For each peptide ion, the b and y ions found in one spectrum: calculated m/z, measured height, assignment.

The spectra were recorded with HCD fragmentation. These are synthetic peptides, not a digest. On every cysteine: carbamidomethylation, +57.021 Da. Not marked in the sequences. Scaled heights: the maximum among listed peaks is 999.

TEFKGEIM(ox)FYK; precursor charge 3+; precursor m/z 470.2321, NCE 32
147.113/609 y(1)
231.098/759 b(2)
302.644/30 y(4)(2+)
310.176/589 y(2)
346.666/20 b(6)(2+)
359.186/30 y(5)(2+)
378.166/30 b(3)
403.208/40 b(7)(2+)
457.245/500 y(3)
506.261/20 b(4)
516.265/759 y(8)(2+)
563.282/50 b(5)
589.799/509 y(9)(2+)
604.280/380 y(4)
654.321/90 y(10)(2+)
692.325/180 b(6)
717.364/180 y(5)
805.409/90 b(7)
846.407/70 y(6)
903.428/999 y(7)
952.444/30 b(8)
1031.523/90 y(8)

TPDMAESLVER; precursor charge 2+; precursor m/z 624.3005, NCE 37
175.119/400 y(1)
199.108/230 b(2)
304.162/80 y(2)
314.135/529 b(3)
403.230/100 y(3)
445.175/80 b(4)
516.212/40 b(5)
516.314/130 y(4)
573.777/130 y(10)(2+)
603.346/619 y(5)
732.389/659 y(6)
803.426/999 y(7)
934.466/779 y(8)
1049.493/939 y(9)
1146.546/110 y(10)

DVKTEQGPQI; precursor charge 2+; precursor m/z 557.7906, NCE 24
132.102/457 y(1)
215.103/796 b(2)
260.160/169 y(2)
343.198/220 b(3)
357.213/728 y(3)
379.688/68 b(7)(2+)
414.235/982 y(4)
428.214/356 b(8)(2+)
444.245/169 b(4)
450.743/51 y(8)(2+)
492.243/610 b(9)(2+)
500.277/17 y(9)(2+)
542.293/339 y(5)
573.288/372 b(5)
671.336/85 y(6)
701.346/982 b(6)
758.368/796 b(7)
772.384/372 y(7)
855.421/119 b(8)
900.479/999 y(8)
983.479/677 b(9)

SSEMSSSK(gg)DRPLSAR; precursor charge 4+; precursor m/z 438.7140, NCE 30
175.071/160 b(2)
175.119/40 y(1)
272.166/10 y(5)(2+)
304.114/60 b(3)
333.188/30 y(3)
350.217/100 y(6)(2+)
381.879/20 y(9)(3+)
407.730/180 y(7)(2+)
410.890/30 y(10)(3+)
435.154/10 b(4)
439.901/40 y(11)(3+)
483.581/30 y(12)(3+)
522.186/30 b(5)
528.799/150 y(8)(2+)
543.325/80 y(5)
572.315/350 y(9)(2+)
615.831/420 y(10)(2+)
659.347/999 y(11)(2+)
699.426/20 y(6)
724.867/390 y(12)(2+)
789.389/10 y(13)(2+)

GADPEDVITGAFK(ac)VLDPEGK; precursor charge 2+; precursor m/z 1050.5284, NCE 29
204.134/80 y(2)
430.230/949 y(4)
545.257/320 y(5)
585.215/110 b(6)
658.341/330 y(6)
684.284/559 b(7)
757.409/270 y(7)
797.368/360 b(8)
927.515/70 y(8)
928.986/190 y(17)(2+)
1026.474/80 b(11)
1074.583/350 y(9)
1145.620/120 y(10)
1202.642/749 y(11)
1303.689/999 y(12)
1416.773/739 y(13)
1515.842/90 y(14)
1630.869/80 y(15)

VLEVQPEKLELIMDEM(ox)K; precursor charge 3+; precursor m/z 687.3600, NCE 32
147.113/110 y(1)
213.160/999 b(2)
294.148/250 y(2)
342.202/639 b(3)
391.675/20 y(6)(2+)
423.191/130 y(3)
441.271/120 b(4)
448.217/30 y(7)(2+)
512.738/150 y(8)(2+)
538.218/230 y(4)
569.329/110 b(5)
633.328/90 y(10)(2+)
639.869/10 b(11)(2+)
669.258/529 y(5)
697.849/20 y(11)(2+)
746.375/599 y(12)(2+)
782.342/260 y(6)
810.405/40 y(13)(2+)
859.939/100 y(14)(2+)
883.966/80 b(15)(2+)
895.426/250 y(7)
923.520/20 b(8)
924.460/260 y(15)(2+)
981.002/100 y(16)(2+)
1024.469/450 y(8)
1036.604/40 b(9)
1137.553/110 y(9)
1165.646/90 b(10)
1265.648/50 y(10)
1278.730/50 b(11)
1394.691/20 y(11)
1491.743/150 y(12)

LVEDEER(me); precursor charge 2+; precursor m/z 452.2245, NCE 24
189.135/20 y(1)
213.160/280 b(2)
318.177/40 y(2)
342.202/20 b(3)
395.682/40 y(6)(2+)
447.220/50 y(3)
562.247/130 y(4)
691.289/999 y(5)
790.358/150 y(6)

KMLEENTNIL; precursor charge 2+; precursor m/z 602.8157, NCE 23
132.102/140 y(1)
245.186/160 y(2)
373.227/60 b(3)
423.705/50 b(7)(2+)
480.726/240 b(8)(2+)
502.269/80 b(4)
537.268/320 b(9)(2+)
631.312/50 b(5)
745.355/60 b(6)
846.403/100 b(7)
960.445/999 b(8)
1073.530/300 b(9)

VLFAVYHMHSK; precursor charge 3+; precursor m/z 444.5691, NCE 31
147.113/240 y(1)
213.160/480 b(2)
234.145/410 y(2)
320.155/150 y(5)(2+)
371.204/420 y(3)
401.687/280 y(6)(2+)
431.265/30 b(4)
451.221/470 y(7)(2+)
481.252/160 b(8)(2+)
486.740/649 y(8)(2+)
502.244/460 y(4)
560.274/989 y(9)(2+)
616.816/170 y(10)(2+)
639.303/609 y(5)
802.366/999 y(6)
901.435/480 y(7)
972.472/420 y(8)
1119.540/30 y(9)

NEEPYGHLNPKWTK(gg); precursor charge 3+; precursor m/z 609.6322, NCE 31
244.093/390 b(2)
261.156/180 y(1)
362.203/150 y(2)
373.135/220 b(3)
548.283/100 y(3)
569.312/70 y(8)(2+)
597.823/40 y(9)(2+)
676.378/30 y(4)
679.354/110 y(10)(2+)
727.881/999 y(11)(2+)
773.430/230 y(5)
792.402/170 y(12)(2+)
856.923/60 y(13)(2+)
887.473/70 y(6)
1194.638/70 y(9)

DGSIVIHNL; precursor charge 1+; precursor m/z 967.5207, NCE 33
246.145/120 y(2)
260.088/240 b(3)
373.172/500 b(4)
383.204/999 y(3)
472.240/539 b(5)
496.288/190 y(4)
585.324/80 b(6)
595.356/60 y(5)
722.383/220 b(7)
836.426/90 b(8)
852.494/30 y(8)

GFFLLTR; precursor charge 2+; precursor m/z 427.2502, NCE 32
175.119/220 y(1)
205.097/160 b(2)
276.167/240 y(2)
352.166/70 b(3)
389.251/689 y(3)
502.335/629 y(4)
649.403/999 y(5)

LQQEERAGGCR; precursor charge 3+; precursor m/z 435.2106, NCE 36
175.119/420 y(1)
242.150/180 b(2)
338.669/400 y(6)(2+)
403.190/609 y(7)(2+)
449.193/390 y(4)
467.712/220 y(8)(2+)
520.230/559 y(5)
531.741/999 y(9)(2+)
595.770/559 y(10)(2+)